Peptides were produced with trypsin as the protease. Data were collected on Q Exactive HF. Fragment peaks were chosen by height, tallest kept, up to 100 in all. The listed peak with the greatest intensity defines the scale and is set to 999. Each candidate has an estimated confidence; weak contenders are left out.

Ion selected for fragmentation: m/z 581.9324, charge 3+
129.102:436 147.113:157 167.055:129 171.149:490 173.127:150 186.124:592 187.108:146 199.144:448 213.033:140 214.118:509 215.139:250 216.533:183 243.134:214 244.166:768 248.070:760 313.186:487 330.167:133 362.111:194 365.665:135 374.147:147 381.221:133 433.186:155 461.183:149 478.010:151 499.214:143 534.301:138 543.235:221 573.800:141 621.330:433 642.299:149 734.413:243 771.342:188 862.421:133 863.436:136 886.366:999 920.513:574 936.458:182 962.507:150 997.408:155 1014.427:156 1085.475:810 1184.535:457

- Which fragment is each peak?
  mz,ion
147.113,y1
244.166,y2
381.221,y3
771.342,y6
886.366,y7
1014.427,y8
1085.475,y9
543.235,y9(2+)
1184.535,y10
642.299,y11(2+)
248.070,b2
362.111,b3
461.183,b4
129.102,y1-H2O
997.408,y8-NH3
499.214,y8-NH3(2+)
433.186,a4
171.149,int(VV-CO)
186.124,int(NV-CO)
199.144,int(VV)
214.118,int(NV)
313.186,int(NVV)
374.147,int(C(cam)NV)

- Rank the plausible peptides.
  {"SC(cam)NVVVAQDC(cam)TEHPK": "99%"}

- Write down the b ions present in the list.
  b2, b3 and b4.

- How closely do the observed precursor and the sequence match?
  Theoretical m/z 581.9311; mass error +2.2 ppm.

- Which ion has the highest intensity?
  The ion at m/z 886.366 is y7, corresponding to the last 7 residues (DCTEHPK), charge 1+.

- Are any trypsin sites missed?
  Missed cleavages: none.